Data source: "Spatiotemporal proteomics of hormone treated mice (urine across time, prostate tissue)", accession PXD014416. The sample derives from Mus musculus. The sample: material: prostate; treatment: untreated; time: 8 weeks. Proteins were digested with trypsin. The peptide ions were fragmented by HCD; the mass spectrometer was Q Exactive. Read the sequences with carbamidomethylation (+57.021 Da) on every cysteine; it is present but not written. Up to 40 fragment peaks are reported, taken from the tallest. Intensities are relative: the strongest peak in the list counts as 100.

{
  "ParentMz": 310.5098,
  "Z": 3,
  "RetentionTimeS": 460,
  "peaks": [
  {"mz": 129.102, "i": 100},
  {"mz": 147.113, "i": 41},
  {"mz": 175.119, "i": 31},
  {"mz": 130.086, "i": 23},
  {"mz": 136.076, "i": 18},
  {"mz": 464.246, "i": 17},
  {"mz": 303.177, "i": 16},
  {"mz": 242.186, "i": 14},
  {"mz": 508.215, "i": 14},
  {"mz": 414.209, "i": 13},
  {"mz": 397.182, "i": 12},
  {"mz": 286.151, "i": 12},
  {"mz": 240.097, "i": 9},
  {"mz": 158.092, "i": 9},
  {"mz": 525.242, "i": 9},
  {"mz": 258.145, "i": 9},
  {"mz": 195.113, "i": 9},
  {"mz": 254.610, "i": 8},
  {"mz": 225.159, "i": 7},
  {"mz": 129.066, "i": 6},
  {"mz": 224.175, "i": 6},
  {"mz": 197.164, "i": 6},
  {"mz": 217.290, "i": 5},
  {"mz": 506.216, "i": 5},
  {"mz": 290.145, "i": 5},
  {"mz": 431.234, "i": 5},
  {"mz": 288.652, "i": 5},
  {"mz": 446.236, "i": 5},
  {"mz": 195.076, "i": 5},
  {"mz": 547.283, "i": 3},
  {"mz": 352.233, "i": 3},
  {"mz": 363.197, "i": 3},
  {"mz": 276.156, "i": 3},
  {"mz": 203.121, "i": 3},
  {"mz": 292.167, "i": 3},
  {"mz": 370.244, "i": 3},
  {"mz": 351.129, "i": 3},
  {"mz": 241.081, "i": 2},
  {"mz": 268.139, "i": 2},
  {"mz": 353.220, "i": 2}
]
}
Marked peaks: y1 (175.119), y2 (303.177), b2 (242.186), y3-NH3 (414.209), y2-NH3 (286.151), y1-NH3 (158.092), b2-NH3 (225.159), b2-H2O (224.175), y3 (431.234), b3-H2O (352.233), b3 (370.244), b3-NH3 (353.220)
Candidates, best first:
- KLQEQQR, high, 98%
Theoretical neutral mass: 928.5090 Da
Error: -1.6 ppm
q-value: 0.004
Organism: Mus musculus